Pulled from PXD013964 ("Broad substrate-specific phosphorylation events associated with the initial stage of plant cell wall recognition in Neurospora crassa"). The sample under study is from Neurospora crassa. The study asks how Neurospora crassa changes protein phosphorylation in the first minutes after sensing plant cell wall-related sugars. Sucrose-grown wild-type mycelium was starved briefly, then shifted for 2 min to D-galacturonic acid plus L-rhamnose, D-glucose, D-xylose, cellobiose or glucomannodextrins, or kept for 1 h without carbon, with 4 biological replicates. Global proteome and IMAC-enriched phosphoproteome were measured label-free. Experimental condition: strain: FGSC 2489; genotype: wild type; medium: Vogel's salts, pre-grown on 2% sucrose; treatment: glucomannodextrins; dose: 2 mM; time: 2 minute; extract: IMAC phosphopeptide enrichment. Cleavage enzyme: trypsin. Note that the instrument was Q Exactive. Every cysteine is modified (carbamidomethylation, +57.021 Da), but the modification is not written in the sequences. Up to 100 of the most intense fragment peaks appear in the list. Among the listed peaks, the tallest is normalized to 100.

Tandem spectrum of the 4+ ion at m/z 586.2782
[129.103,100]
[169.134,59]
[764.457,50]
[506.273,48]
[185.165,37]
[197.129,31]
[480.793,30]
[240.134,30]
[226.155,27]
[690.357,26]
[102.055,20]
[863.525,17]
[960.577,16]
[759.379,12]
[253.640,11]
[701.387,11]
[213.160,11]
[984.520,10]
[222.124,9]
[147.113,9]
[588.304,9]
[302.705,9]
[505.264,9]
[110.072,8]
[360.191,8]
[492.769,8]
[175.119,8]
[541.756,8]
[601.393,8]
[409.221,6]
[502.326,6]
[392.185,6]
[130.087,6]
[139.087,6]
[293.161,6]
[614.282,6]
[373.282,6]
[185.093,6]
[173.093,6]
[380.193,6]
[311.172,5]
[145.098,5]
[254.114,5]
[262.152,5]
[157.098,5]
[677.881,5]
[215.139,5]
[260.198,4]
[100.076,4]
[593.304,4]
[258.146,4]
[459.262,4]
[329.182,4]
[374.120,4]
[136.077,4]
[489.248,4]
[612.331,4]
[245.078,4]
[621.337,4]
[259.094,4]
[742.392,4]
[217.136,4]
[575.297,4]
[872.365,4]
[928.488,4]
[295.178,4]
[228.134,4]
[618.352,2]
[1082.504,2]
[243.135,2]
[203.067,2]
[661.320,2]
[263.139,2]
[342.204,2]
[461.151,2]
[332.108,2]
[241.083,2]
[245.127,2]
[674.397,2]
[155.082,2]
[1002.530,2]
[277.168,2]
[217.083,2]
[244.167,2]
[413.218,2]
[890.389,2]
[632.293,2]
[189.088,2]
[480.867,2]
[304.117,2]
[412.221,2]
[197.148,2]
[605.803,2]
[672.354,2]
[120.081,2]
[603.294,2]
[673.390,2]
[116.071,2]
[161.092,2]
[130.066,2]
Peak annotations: y1 = 175.119 | y2 = 262.152 | y3 = 409.221 | y4 = 506.273 | y4++ = 253.640 | y5 = 593.304 | y6 = 690.357 | y9 = 1082.504 | y9++ = 541.756 | y10++ = 605.803 | b2 = 258.146 | b3 = 329.182 | b6 = 632.293 | y2-NH3 = 245.127 | y4-NH3 = 489.248 | y5-H2O = 575.297 | y6-H2O = 672.354 | y7-H3PO4 = 759.379 | y7-H3PO4++ = 380.193 | y9-H3PO4 = 984.520 | y9-H3PO4++ = 492.769 | y11-H3PO4++ = 621.337 | y11-H2O++ = 661.320 | y12-H3PO4++ = 677.881 | b2-H2O = 240.134 | b3-H2O = 311.172 | b4-H2O = 412.221 | b6-H2O = 614.282 | b8-H2O = 872.365 | a1 = 102.055 | internal TSD = 304.117 | internal SDE = 332.108 | internal DEE = 374.120 | internal SDEE = 461.151 | Imm-F = 120.081
Top hit: EKATSDEEIEKPKS[+79.9663]PSPFSR
Match confidence: firm
Not ruled out: none
Modifications: phosphorylation on S14
Calculated mass: 2341.0839 Da
Explained intensity: 30%
Bonds covered: 11 of 19
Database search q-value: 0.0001
Protein match: PH domain-containing protein (NCU00935, Q7SFB2)
Residues whose order the peaks leave open: E1-K2, T4-D6, E7-E10, P12-S14